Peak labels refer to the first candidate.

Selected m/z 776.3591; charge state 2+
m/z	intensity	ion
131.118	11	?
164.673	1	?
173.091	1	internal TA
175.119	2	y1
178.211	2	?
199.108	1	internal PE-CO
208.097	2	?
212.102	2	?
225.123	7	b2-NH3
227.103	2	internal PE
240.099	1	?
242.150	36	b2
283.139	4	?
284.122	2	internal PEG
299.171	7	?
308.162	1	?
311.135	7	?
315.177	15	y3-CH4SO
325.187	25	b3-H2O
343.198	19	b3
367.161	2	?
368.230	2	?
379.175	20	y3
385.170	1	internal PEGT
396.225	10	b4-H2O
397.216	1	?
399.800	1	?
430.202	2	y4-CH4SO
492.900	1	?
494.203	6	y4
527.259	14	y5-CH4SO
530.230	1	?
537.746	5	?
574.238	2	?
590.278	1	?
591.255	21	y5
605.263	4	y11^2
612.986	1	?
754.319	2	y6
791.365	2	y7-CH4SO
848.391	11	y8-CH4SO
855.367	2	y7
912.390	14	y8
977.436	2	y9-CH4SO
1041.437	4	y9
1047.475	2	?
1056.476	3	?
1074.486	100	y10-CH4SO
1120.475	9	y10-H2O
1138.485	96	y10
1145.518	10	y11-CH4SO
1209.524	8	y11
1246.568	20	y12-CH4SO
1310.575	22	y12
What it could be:
1) LQTAPEGTYPN(deam)GM(ox)R, almost certain
Modifications: deamidation on N11 and oxidation on M13
Chemical formula: C65H102N18O24S
Calculated mass: 1550.7035 Da
Precursor error: +0.1 ppm
Cleavages seen: 11 of 13
Measured neutral mass: 1550.704 Da
Order not shown by the fragments: L1-Q2, G12-M13

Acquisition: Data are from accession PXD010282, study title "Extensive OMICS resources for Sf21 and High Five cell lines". Organisms in this study: Spodoptera frugiperda and Trichoplusia ni. Sample conditions: strain: High Five; material: cells; extract: tryptic peptides, high pH reversed-phase prefractionated; method: MaxQuant Andromeda peak list, HCD FTMS. Proteolysis was carried out with trypsin. Fragment peaks have been charge-reduced to 1+ wherever their charge could be determined.